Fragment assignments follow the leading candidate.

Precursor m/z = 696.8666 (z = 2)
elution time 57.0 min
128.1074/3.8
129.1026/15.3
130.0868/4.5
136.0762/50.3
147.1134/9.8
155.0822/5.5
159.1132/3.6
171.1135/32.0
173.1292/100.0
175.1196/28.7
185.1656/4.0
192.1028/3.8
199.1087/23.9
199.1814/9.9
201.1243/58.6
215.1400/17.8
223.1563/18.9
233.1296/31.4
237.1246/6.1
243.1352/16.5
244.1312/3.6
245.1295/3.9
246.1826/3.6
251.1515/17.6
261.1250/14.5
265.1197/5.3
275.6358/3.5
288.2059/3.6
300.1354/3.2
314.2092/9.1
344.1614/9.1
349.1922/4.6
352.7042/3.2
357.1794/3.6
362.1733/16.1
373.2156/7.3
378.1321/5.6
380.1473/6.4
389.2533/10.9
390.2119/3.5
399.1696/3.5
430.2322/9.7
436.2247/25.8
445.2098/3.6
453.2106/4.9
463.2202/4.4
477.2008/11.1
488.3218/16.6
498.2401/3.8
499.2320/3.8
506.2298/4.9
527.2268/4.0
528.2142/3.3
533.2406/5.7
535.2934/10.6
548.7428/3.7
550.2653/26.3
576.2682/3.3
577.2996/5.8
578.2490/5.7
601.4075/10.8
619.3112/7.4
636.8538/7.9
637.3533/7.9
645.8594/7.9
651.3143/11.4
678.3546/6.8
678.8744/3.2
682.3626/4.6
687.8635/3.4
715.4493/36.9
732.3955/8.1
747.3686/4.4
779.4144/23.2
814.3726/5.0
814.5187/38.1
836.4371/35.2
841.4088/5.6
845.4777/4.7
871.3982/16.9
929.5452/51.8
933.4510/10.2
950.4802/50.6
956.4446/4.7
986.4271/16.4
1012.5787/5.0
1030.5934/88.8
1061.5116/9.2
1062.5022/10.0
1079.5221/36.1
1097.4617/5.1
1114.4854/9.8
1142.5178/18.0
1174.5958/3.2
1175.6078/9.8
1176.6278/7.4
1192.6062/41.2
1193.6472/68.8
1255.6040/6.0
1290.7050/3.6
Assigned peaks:
y1-H2O: 129.1026
y1-NH3: 130.0868
y1: 147.1134
a2: 173.1292
b2: 201.1243
y2: 246.1826
b3: 314.2092
y3: 349.1922
int LEN: 357.1794
y7++: 390.2119
y4: 436.2247
y5: 535.2934
y6: 682.3626
prec-H2O++: 687.8635
y7: 779.4144
y8: 836.4371
b8-NH3: 841.4088
y9-NH3: 933.4510
y9: 950.4802
y10-H2O: 1061.5116
y10-NH3: 1062.5022
y10: 1079.5221
y11-H2O: 1174.5958
y11: 1192.6062
Peptide call: TVLENGPFVSCVK
Match probability: 0.99
Modified residues: none
Elemental formula: C62H101N15O19S
Precursor error: +4.9 ppm
Bond coverage: 11 of 12
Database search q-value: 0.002
From protein: Serotransferrin (LOC113916747, A0A6J2CBT6)
Species: Zalophus californianus
Order taken from the database: T1-V2

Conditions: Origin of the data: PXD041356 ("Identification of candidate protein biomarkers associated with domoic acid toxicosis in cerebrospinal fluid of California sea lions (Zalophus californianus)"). This sample is of Zalophus californianus origin. Sample details: material: cerebrospinal fluid; setting: stranded animals in rehabilitation, collected post-mortem. For digestion, trypsin was used. Acquisition instrument: Orbitrap Fusion Lumos.